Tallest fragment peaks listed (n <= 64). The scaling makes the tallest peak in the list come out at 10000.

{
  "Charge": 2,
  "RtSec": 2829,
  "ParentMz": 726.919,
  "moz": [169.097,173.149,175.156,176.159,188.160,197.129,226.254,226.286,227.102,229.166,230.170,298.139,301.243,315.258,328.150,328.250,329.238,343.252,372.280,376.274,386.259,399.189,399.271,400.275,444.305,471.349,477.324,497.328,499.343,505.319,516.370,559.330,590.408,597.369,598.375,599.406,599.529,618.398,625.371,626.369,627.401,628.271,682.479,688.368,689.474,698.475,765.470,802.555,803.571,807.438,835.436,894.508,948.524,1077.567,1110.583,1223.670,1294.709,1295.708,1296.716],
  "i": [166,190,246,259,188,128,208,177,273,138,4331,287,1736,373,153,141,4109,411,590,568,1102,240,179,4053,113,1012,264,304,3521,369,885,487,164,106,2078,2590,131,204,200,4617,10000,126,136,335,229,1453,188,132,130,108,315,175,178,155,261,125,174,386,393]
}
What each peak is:
- y1 +K[TMT6plex], 376.274
- y2 +E, 505.319
- y3 +I, 618.398
- y4 +F, 765.470
- y5 +E, 894.508
- y7 +TD, 1110.583
- b1 +[TMT6plex]-I, 343.252
- b2 +T, 444.305
- b3 +D, 559.330
- b4 +E, 688.368
- b5 +F, 835.436
- b6 +I, 948.524
- b7 +E, 1077.567
- a1, 315.258
- a5, 807.438
- whole tag, 230.170
Proposed sequence: [TMT6plex]-ITDEFIEK[TMT6plex] (0.90)
Modified residues: a TMT 6/10/11-plex tag on the N-terminus and a TMT 6/10/11-plex tag on K8
Bond coverage: 7 of 7
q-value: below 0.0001
Protein: LIX1-like protein (LIX1L, Q8IVB5)
Location: 182-189
Taxon: Homo sapiens
Neutral mass: 1451.823 Da
Order not fixed by the main ion series: none

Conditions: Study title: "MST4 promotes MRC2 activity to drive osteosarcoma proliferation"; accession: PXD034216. Organism(s): Homo sapiens. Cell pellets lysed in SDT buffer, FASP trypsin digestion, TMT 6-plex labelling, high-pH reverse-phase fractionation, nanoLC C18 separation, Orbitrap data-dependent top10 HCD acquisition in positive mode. Sample conditions: strain: SaOS-2; material: osteosarcoma cells; tmt mix: MST4 overexpression and empty vector control, three replicates each. The digest was prepared with trypsin. The peptide ions were fragmented by HCD; the mass spectrometer was Orbitrap Fusion.